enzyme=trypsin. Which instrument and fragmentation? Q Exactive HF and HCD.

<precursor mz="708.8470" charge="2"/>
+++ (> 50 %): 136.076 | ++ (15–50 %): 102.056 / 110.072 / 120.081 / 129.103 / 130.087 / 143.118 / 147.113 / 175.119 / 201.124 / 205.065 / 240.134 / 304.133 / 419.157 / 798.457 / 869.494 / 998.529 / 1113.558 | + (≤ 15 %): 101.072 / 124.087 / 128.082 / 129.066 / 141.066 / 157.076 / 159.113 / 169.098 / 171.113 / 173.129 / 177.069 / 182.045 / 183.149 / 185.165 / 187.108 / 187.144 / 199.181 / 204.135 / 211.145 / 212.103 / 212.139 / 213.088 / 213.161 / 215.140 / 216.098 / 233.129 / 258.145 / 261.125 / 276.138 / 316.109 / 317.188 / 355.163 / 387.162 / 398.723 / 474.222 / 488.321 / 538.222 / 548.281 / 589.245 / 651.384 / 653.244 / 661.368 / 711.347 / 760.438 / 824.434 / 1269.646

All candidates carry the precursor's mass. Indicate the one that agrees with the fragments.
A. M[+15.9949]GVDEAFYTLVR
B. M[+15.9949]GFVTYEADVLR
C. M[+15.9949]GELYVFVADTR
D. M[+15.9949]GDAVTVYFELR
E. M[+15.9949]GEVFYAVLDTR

Option: A; peptide: M[+15.9949]GVDEAFYTLVR.

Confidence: 99%
Assigned peaks: 102.056 is Imm-E; 120.081 is Imm-F; 136.076 is Imm-Y; 141.066 is b2-64; 175.119 is y1; 177.069 is a2; 185.165 is internal-LV-28; 187.144 is internal-TL-28; 205.065 is b2; 213.161 is internal-LV; 215.140 is internal-TL; 240.134 is b3-64; 276.138 is a3; 304.133 is b3; 355.163 is b4-64; 419.157 is b4; 488.321 is y4; 548.281 is y9-18^2; 651.384 is y5; 798.457 is y6; 869.494 is y7; 998.529 is y8; 1113.558 is y9; 1269.646 is y11